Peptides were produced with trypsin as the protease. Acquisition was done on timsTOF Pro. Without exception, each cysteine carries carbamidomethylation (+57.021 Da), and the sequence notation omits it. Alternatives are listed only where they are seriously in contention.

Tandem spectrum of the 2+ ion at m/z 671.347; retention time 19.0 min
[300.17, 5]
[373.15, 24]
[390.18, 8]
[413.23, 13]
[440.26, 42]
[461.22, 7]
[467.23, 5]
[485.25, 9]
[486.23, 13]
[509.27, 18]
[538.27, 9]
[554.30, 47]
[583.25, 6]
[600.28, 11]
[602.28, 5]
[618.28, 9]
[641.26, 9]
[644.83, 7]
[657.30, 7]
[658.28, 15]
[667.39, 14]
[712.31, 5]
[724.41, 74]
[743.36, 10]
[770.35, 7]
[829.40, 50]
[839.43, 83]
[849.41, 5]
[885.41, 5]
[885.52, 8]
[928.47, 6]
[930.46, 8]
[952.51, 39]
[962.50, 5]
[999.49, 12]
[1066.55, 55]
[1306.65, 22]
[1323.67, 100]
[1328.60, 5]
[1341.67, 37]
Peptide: QFNLDGINPAPR
Confidence in the match: 0.99
Elemental formula: C59H92N18O18
Intensity explained: 57%
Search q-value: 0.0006
Assigned peaks:
b3-NH3	373.15
b3	390.18
y4	440.26
b4-H2O	485.25
b4-NH3	486.23
y5	554.30
b5-H2O	600.28
b5	618.28
b6-H2O	657.30
b6-NH3	658.28
y6	667.39
y7	724.41
y8	839.43
b8-NH3	885.41
y9	952.51
b9	999.49
y10	1066.55